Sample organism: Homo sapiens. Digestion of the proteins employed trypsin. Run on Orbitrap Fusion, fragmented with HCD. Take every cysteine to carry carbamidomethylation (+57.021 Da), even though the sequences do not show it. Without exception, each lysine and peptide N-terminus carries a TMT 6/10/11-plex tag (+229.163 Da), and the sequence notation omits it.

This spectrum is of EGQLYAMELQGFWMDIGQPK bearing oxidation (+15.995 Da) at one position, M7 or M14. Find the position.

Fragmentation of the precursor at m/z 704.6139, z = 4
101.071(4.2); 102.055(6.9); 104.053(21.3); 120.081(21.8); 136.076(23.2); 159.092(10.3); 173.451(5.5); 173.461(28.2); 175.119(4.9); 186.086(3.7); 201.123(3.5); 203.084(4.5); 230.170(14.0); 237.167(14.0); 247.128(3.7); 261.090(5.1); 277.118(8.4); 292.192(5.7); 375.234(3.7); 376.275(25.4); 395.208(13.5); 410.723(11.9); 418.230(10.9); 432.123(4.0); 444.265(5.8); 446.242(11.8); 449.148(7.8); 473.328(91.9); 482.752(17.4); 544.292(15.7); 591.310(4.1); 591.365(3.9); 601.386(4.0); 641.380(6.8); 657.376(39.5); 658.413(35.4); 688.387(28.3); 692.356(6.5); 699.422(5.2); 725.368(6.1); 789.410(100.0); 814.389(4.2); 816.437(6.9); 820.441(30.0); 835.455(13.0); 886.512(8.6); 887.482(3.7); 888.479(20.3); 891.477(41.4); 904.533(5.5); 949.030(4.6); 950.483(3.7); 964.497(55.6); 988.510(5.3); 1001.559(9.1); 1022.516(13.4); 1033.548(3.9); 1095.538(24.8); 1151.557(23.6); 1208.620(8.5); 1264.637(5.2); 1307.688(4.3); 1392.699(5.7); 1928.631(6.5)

Modification at M14 explains b7 at 1022.516, b8 at 1151.557 and b10 at 1392.699; modification at M7 does not. Modification site M14, peptide EGQLYAMELQGFWM[Oxidation]DIGQPK.

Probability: 99%
Annotated peaks: 376.28: y1, 473.33: y2, 237.17: y2²⁺, 601.39: y3, 658.41: y4, 886.51: y6, 1033.55: y7, 544.29: b3, 657.38: b4, 820.44: b5, 891.48: b6, 1022.52: b7, 1151.56: b8, 1264.64: b9, 1392.70: b10, 641.38: y4-NH3, 186.09: int(GQ), 203.08: int(AM), 261.09: int(ME), 446.24: int(LQGF), 449.15: int(WM[Oxidation]D), 101.07: imm(Q), 102.06: imm(E), 104.05: imm(M), 120.08: imm(F), 136.08: imm(Y), 159.09: imm(W), 230.17: cleaved tag